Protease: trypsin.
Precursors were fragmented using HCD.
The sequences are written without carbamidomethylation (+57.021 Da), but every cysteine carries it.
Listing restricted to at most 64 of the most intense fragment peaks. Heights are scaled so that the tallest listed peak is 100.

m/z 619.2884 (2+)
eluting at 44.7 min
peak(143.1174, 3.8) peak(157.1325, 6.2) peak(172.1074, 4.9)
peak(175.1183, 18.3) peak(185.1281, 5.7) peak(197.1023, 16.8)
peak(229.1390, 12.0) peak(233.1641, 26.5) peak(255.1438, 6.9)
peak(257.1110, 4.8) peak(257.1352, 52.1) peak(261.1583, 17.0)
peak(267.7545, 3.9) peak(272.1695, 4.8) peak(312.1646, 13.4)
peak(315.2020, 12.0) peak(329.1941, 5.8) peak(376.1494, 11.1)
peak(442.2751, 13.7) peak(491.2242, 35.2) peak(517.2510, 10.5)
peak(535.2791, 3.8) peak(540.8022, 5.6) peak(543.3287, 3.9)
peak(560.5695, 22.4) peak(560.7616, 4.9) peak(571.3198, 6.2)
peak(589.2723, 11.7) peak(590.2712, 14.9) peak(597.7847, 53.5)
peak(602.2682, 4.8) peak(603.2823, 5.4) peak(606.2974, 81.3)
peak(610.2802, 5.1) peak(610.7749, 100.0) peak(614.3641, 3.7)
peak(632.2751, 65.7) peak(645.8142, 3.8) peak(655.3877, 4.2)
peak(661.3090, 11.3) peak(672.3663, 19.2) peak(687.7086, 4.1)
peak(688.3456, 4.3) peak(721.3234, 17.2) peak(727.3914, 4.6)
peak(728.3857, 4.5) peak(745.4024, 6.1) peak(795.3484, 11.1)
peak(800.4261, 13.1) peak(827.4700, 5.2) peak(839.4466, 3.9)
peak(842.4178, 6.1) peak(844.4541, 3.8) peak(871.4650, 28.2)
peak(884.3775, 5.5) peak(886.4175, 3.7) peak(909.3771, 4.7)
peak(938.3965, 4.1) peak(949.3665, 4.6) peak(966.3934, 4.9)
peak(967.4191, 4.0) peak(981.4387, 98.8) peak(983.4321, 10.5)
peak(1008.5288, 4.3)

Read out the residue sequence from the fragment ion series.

Since the precursor at m/z 619.2884 has charge 2+, its neutral mass is 1236.562 Da.

y series, C-terminal end first, starting from the mass of water plus a proton (19.018):
y1 175.1183: +156.1005 = R
y2 272.1695: +97.0512 = P
y3 329.1941: +57.0246 = G
y5 606.2974: +277.1033 = maybe N + Y; order not shown
y6 721.3234: +115.0260 = D
y7 884.3775: +163.0541 = Y
y8 981.4387: +97.0612 = P
From the last y ion to the intact peptide (MH+): 256.13 = perhaps Q + Q

b ladder as read from the N-terminus, with a proton (1.007) as the base:
b2 257.1352: +256.1279 = perhaps Q + Q
b4 517.2510: +260.1158 = maybe L/I + M(+15.99), or P + Y; order not shown
b5 632.2751: +115.0241 = D
b6 795.3484: +163.0733 = Y
b7 909.3771: +114.0287 = N
b8 966.3934: +57.0163 = G
From the last b ion to the whole peptide (MH+, less water): 253.17 = maybe P + R; order not shown

That gives [gap 256.1279]PYDYNGPR; these steps do not settle the rest.

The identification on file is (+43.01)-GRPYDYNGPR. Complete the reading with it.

The gap of 256.1279 is (+43.01)-GR, calculated 256.128.
Calculated mass 1236.564 Da; observed 1236.562 Da.

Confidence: 99%
Identified fragments:
* 175.1183 = y1
* 229.1390 = a2
* 255.1438 = y2-NH3
* 257.1352 = b2
* 272.1695 = y2
* 312.1646 = y3-NH3
* 329.1941 = y3
* 376.1494 = int(PYD)
* 491.2242 = y8 2+
* 517.2510 = b4
* 560.7616 = y9-NH3 2+
* 589.2723 = y5-NH3
* 606.2974 = y5
* 610.2802 = prec-H2O 2+
* 610.7749 = prec-NH3 2+
* 632.2751 = b5
* 721.3234 = y6
* 795.3484 = b6
* 884.3775 = y7
* 909.3771 = b7
* 949.3665 = b8-NH3
* 966.3934 = b8
* 981.4387 = y8